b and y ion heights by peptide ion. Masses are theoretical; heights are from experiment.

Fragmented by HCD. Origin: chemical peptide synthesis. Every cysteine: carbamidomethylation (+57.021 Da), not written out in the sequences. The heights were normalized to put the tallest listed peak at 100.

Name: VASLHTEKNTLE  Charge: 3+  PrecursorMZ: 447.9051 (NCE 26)
productMz:148.060 int:34 label:y1 / productMz:171.113 int:21 label:b2 / productMz:258.145 int:1 label:b3 / productMz:261.145 int:7 label:y2 / productMz:362.192 int:1 label:y3 / productMz:433.740 int:1 label:b8(2+) /
productMz:486.243 int:24 label:y8(2+) / productMz:490.762 int:2 label:b9(2+) / productMz:508.288 int:1 label:b5 / productMz:541.285 int:3 label:b10(2+) / productMz:542.785 int:5 label:y9(2+) / productMz:586.301 int:58 label:y10(2+) /
productMz:597.828 int:3 label:b11(2+) / productMz:604.330 int:5 label:y5 / productMz:621.820 int:100 label:y11(2+) / productMz:733.373 int:3 label:y6 / productMz:834.420 int:8 label:y7 / productMz:971.479 int:2 label:y8

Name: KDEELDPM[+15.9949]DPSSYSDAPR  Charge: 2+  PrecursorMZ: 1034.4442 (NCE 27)
productMz:343.209 int:20 label:y3 / productMz:615.298 int:10 label:b5 / productMz:730.325 int:100 label:b6 / productMz:979.448 int:65 label:y9 / productMz:1089.440 int:35 label:b9 / productMz:1094.475 int:5 label:y10 /
productMz:1338.563 int:80 label:y12 / productMz:1453.590 int:10 label:y13 / productMz:1725.680 int:5 label:b15

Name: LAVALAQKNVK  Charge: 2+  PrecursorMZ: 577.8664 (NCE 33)
productMz:147.113 int:100 label:y1 / productMz:185.128 int:77 label:b2 / productMz:246.181 int:16 label:y2 / productMz:284.197 int:47 label:b3 / productMz:355.234 int:31 label:b4 / productMz:360.224 int:11 label:y3 /
productMz:400.753 int:19 label:y7(2+) / productMz:436.272 int:46 label:y8(2+) / productMz:485.806 int:73 label:y9(2+) / productMz:488.319 int:12 label:y4 / productMz:521.324 int:33 label:y10(2+) / productMz:616.378 int:22 label:y5 /
productMz:687.415 int:77 label:y6 / productMz:800.499 int:60 label:y7 / productMz:871.536 int:82 label:y8 / productMz:909.552 int:9 label:b9 / productMz:970.604 int:31 label:y9

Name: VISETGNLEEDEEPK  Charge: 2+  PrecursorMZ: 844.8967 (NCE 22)
productMz:213.160 int:39 label:b2 / productMz:244.166 int:38 label:y2 / productMz:300.192 int:10 label:b3 / productMz:373.208 int:11 label:y3 / productMz:429.234 int:12 label:b4 / productMz:502.251 int:6 label:y4 /
productMz:530.282 int:14 label:b5 / productMz:587.304 int:6 label:b6 / productMz:617.278 int:11 label:y5 / productMz:630.783 int:10 label:y11(2+) / productMz:695.304 int:6 label:y12(2+) / productMz:701.346 int:6 label:b7 /
productMz:738.820 int:100 label:y13(2+) / productMz:746.320 int:17 label:y6 / productMz:795.362 int:13 label:y14(2+) / productMz:814.430 int:16 label:b8 / productMz:875.363 int:39 label:y7 / productMz:943.473 int:6 label:b9 /
productMz:988.447 int:17 label:y8 / productMz:1072.516 int:4 label:b10 / productMz:1102.490 int:14 label:y9 / productMz:1159.511 int:42 label:y10 / productMz:1187.543 int:3 label:b11 / productMz:1260.559 int:32 label:y11 /
productMz:1316.585 int:5 label:b12 / productMz:1389.602 int:8 label:y12 / productMz:1445.628 int:11 label:b13 / productMz:1476.634 int:42 label:y13

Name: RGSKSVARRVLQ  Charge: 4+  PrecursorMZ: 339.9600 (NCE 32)
productMz:147.076 int:19 label:y1 / productMz:151.085 int:2 label:b3(2+) / productMz:214.130 int:24 label:b2 / productMz:215.132 int:4 label:b4(2+) / productMz:258.648 int:6 label:b5(2+) / productMz:260.160 int:5 label:y2 /
productMz:301.162 int:35 label:b3 / productMz:333.537 int:3 label:b9(3+) / productMz:366.560 int:2 label:b10(3+) / productMz:371.738 int:12 label:y6(2+) / productMz:404.255 int:2 label:b11(3+) / productMz:421.272 int:26 label:y7(2+) /
productMz:429.257 int:13 label:b4 / productMz:464.788 int:100 label:y8(2+) / productMz:515.330 int:4 label:y4 / productMz:528.835 int:3 label:y9(2+)

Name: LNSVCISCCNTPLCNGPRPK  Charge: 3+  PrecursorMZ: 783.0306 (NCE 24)
productMz:228.134 int:36 label:b2 / productMz:315.166 int:19 label:b3 / productMz:414.235 int:3 label:b4 / productMz:497.319 int:3 label:y4 / productMz:519.779 int:11 label:y9(2+) / productMz:554.341 int:5 label:y5 /
productMz:574.265 int:5 label:b5 / productMz:707.340 int:6 label:y12(2+) / productMz:787.355 int:11 label:y13(2+) / productMz:828.414 int:5 label:y7 / productMz:830.871 int:54 label:y14(2+) / productMz:887.413 int:24 label:y15(2+) /
productMz:967.429 int:100 label:y16(2+) / productMz:1016.963 int:21 label:y17(2+) / productMz:1038.551 int:16 label:y9 / productMz:1052.463 int:8 label:b18(2+) / productMz:1060.479 int:59 label:y18(2+) / productMz:1117.500 int:13 label:y19(2+)

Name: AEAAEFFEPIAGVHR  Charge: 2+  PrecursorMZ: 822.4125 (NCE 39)
productMz:175.119 int:34 label:y1 / productMz:201.087 int:100 label:b2 / productMz:272.124 int:83 label:b3 / productMz:312.178 int:13 label:y2 / productMz:343.161 int:12 label:b4 / productMz:375.224 int:1 label:y7(2+) /
productMz:411.246 int:2 label:y3 / productMz:468.268 int:12 label:y4 / productMz:472.204 int:4 label:b5 / productMz:539.305 int:16 label:y5 / productMz:619.272 int:1 label:b6 / productMz:652.389 int:5 label:y6 /
productMz:749.442 int:97 label:y7 / productMz:878.484 int:22 label:y8 / productMz:1025.553 int:32 label:y9 / productMz:1172.621 int:24 label:y10 / productMz:1301.664 int:10 label:y11 / productMz:1372.701 int:5 label:y12 /
productMz:1443.738 int:2 label:y13

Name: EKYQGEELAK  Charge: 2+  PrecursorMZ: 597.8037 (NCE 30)
productMz:147.113 int:21 label:y1 / productMz:218.150 int:19 label:y2 / productMz:258.145 int:9 label:b2 / productMz:331.234 int:10 label:y3 / productMz:421.208 int:19 label:b3 / productMz:460.277 int:10 label:y4 /
productMz:469.235 int:4 label:y8(2+) / productMz:533.282 int:29 label:y9(2+) / productMz:549.267 int:3 label:b4 / productMz:646.341 int:58 label:y6 / productMz:735.331 int:2 label:b6 / productMz:774.399 int:37 label:y7 /
productMz:864.373 int:4 label:b7 / productMz:937.463 int:100 label:y8 / productMz:977.457 int:4 label:b8 / productMz:1048.495 int:5 label:b9

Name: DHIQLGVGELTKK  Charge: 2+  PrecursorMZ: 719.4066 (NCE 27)
productMz:147.113 int:9 label:y1 / productMz:253.093 int:100 label:b2 / productMz:366.177 int:73 label:b3 / productMz:494.236 int:36 label:b4 / productMz:593.364 int:9 label:y11(2+) / productMz:607.320 int:36 label:b5 /
productMz:661.893 int:45 label:y12(2+) / productMz:664.341 int:9 label:b6 / productMz:675.404 int:27 label:y6 / productMz:763.410 int:9 label:b7 / productMz:831.493 int:55 label:y8 / productMz:944.578 int:36 label:y9 /
productMz:1072.636 int:55 label:y10 / productMz:1163.605 int:9 label:b11 / productMz:1185.720 int:45 label:y11 / productMz:1291.700 int:9 label:b12

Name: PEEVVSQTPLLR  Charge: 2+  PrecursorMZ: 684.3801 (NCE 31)
productMz:175.119 int:14 label:y1 / productMz:227.103 int:58 label:b2 / productMz:288.203 int:3 label:y2 / productMz:356.145 int:76 label:b3 / productMz:455.214 int:54 label:b4 / productMz:498.340 int:20 label:y4 /
productMz:554.282 int:13 label:b5 / productMz:599.388 int:16 label:y5 / productMz:641.314 int:2 label:b6 / productMz:727.446 int:19 label:y6 / productMz:769.373 int:2 label:b7 / productMz:814.478 int:100 label:y7 /
productMz:870.420 int:3 label:b8 / productMz:913.547 int:86 label:y8 / productMz:1012.615 int:30 label:y9 / productMz:1141.658 int:47 label:y10 / productMz:1270.700 int:16 label:y11

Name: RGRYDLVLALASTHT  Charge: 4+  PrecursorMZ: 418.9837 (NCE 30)
productMz:223.106 int:2 label:y4(2+) / productMz:257.124 int:18 label:y2 / productMz:258.624 int:1 label:y5(2+) / productMz:324.664 int:30 label:b5(2+) / productMz:358.172 int:6 label:y3 / productMz:381.206 int:17 label:b6(2+) /
productMz:430.741 int:47 label:b7(2+) / productMz:445.204 int:21 label:y4 / productMz:487.283 int:75 label:b8(2+) / productMz:516.241 int:29 label:y5 / productMz:522.801 int:100 label:b9(2+) / productMz:579.343 int:13 label:b10(2+) /
productMz:629.325 int:5 label:y6 / productMz:700.362 int:1 label:y7 / productMz:860.474 int:1 label:b7

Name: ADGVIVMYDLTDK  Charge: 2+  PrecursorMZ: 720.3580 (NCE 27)
productMz:147.113 int:1 label:y1 / productMz:187.071 int:6 label:b2 / productMz:244.093 int:28 label:b3 / productMz:262.140 int:3 label:y2 / productMz:343.161 int:51 label:b4 / productMz:363.187 int:7 label:y3 /
productMz:456.245 int:19 label:b5 / productMz:476.271 int:7 label:y4 / productMz:549.281 int:3 label:y9(2+) / productMz:555.314 int:8 label:b6 / productMz:591.298 int:9 label:y5 / productMz:686.354 int:2 label:b7 /
productMz:754.362 int:26 label:y6 / productMz:885.402 int:63 label:y7 / productMz:984.471 int:100 label:y8 / productMz:1097.555 int:100 label:y9 / productMz:1196.623 int:2 label:y10 / productMz:1253.645 int:6 label:y11